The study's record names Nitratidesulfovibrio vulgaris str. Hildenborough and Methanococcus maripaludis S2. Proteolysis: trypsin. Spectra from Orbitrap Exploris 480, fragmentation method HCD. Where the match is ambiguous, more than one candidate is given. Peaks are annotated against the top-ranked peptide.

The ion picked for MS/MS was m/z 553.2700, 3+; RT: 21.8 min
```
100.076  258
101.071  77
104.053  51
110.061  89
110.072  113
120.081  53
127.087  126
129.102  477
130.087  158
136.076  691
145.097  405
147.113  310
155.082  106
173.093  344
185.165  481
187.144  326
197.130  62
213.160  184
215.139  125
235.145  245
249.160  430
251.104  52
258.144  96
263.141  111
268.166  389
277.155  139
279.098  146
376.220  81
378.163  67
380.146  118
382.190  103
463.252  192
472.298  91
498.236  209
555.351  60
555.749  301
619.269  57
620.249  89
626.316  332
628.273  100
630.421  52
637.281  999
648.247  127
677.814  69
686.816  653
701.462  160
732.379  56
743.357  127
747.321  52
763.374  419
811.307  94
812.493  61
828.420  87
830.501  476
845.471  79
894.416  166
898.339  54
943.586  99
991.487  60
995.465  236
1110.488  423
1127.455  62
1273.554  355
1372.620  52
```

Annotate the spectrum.
Q immonium = 101.071, M immonium = 104.053, H immonium = 110.072, y1-H2O = 129.102, y1-NH3 = 130.087, Y immonium = 136.076, a2 = 145.097, y1 = 147.113, b2-H2O = 155.082, b2 = 173.093, internal IV-CO = 185.165, internal TI-CO = 187.144, internal TI-H2O = 197.130, internal IV = 213.160, internal TI = 215.139, internal VY-CO = 235.145, internal YS = 251.104, y2-NH3 = 258.144, internal VY = 263.141, b3-H2O = 268.166, internal YD = 279.098, y3 = 376.220, internal YDT = 380.146, y6^2 = 382.190, y4 = 463.252, y8^2 = 498.236, y9^2 = 555.749, y5 = 626.316, y10-H2O^2 = 628.273, y10^2 = 637.281, y11-H2O^2 = 677.814, y11^2 = 686.816, y12^2 = 743.357, y6 = 763.374, y7 = 894.416, y8 = 995.465, y9 = 1110.488, y10 = 1273.554, y11 = 1372.620

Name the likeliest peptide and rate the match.
ATIVYDTMHYSTQK
Posterior probability: 99%

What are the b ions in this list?
b2.

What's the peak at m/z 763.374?
The peak at m/z 763.374 is assigned to y6, which represents the last 6 residues (HYSTQK), charge 1+.

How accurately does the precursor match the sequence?
The error is +3.9 ppm, given a calculated m/z of 553.2679.